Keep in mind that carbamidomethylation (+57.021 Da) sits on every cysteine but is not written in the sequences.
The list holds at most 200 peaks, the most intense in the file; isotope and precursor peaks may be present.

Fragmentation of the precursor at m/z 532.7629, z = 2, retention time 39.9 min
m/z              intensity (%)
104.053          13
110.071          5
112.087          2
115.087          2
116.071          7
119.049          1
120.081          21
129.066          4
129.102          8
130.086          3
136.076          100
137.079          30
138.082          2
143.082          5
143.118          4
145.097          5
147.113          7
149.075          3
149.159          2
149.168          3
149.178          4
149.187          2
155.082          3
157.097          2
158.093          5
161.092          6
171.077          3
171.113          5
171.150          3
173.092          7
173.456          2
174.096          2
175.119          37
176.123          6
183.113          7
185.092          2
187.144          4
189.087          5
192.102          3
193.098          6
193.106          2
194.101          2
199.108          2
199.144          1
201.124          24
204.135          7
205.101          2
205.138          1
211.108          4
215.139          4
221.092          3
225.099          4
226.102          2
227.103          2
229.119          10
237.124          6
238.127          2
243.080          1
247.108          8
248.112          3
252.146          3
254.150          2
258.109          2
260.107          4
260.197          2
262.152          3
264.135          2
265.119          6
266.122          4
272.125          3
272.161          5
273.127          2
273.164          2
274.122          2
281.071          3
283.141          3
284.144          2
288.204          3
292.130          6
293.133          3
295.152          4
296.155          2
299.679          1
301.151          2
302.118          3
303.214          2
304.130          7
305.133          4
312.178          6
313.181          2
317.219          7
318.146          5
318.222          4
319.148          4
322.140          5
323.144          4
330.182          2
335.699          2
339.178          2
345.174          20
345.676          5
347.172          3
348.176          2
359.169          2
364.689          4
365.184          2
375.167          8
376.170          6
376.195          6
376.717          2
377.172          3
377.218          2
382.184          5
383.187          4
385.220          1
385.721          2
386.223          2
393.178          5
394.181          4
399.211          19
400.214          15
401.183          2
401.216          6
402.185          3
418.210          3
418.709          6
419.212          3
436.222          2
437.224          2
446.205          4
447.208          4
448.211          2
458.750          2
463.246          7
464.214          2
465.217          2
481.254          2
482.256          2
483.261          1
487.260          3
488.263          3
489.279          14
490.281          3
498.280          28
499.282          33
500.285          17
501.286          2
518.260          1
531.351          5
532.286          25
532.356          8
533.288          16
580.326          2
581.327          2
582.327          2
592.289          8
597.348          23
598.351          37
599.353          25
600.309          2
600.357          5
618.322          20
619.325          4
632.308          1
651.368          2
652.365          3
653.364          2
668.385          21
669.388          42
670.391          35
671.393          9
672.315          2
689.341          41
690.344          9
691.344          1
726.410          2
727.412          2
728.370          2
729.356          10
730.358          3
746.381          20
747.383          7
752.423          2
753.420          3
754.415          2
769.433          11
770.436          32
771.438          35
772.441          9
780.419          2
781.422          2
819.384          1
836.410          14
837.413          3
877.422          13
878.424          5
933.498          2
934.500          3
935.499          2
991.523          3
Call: EVFPECKR
Estimated confidence: 0.99
PTMs: only the fixed ones
Formula: C46H73N13O14S
Calculated monoisotopic mass: 1063.5121 Da
Error: -0.8 ppm
Cleavages seen: 6 of 7
Source protein: Radical SAM domain protein (HMPREF0397_0692, D5RBV7)
Position in protein: 94-101
Organism: Fusobacterium nucleatum
Observed mass: 1063.511 Da
Residues whose order the peaks leave open: E1-V2
Ion assignments:
689.341: y5
175.119: y1
201.124: a2
120.081: imm(F)
345.174: y5^2
836.410: y6
229.119: b2
690.344: y5 13C
592.289: y4
463.246: y3
418.709: y6^2
176.123: y1 13C
158.093: y1-17
345.676: y5^2 13C
211.108: b2-18
837.413: y6 13C
419.212: y6^2 13C
672.315: y5-17
112.087: imm(R-17)
303.214: y2
691.344: y5 13C2
819.384: y6-17
Probable co-eluting peptide: STMQELNSR (2+), giving b2 189.087, y2 262.152, y3 376.195, y4 489.279, y5 618.322, y6 746.381, y7 877.422

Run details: This one is from Fusobacterium nucleatum subsp. nucleatum ATCC 23726. Sample details: strain: ATCC 23726; material: cells; genome: NZ_CP028109.1. Digestion of the proteins employed trypsin. These are HCD spectra acquired on Orbitrap Fusion.